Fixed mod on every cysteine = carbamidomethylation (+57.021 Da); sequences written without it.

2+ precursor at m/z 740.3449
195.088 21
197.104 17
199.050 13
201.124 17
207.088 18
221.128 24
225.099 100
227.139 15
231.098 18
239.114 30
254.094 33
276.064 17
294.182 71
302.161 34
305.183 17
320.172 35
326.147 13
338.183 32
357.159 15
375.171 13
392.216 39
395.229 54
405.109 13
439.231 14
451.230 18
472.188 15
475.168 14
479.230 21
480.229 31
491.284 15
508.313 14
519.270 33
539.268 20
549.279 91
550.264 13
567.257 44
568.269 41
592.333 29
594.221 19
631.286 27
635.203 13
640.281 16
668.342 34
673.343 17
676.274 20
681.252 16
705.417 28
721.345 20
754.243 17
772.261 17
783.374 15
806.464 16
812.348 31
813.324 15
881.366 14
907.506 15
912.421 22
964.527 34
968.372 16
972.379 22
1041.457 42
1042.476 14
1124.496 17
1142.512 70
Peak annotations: {"y2": 294.182, "y9": 1142.512, "y3": 395.229, "y8": 1041.457, "b5": 568.269, "b3-H2O": 320.172, "y5": 668.342, "b3": 338.183, "b7": 812.348, "y10-H2O++": 631.286, "y7": 912.421, "b8": 972.379, "y9-H2O": 1124.496, "b2": 201.124, "y10++": 640.281, "y4-NH3": 491.284, "y6": 783.374, "int(CLT-H2O)": 357.159, "y4": 508.313, "int(TEED)": 475.168, "b4": 439.231, "int(EDC)": 405.109, "int(CLT)": 375.171, "b5-H2O": 550.264, "int(SHT)": 326.147}
Match: ISHTEEDCLTFK (near certain)
Modified residues: only the fixed ones | Elemental formula: C63H98N16O23S | Monoisotopic mass: 1478.6711 Da | Intensity explained: 40% | Backbone bonds with an ion: 9 of 11 | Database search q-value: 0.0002 | Neutral mass: 1478.675 Da

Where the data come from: The sample was digested using trypsin. Tandem mass spectra were obtained on Q Exactive by means of HCD fragmentation.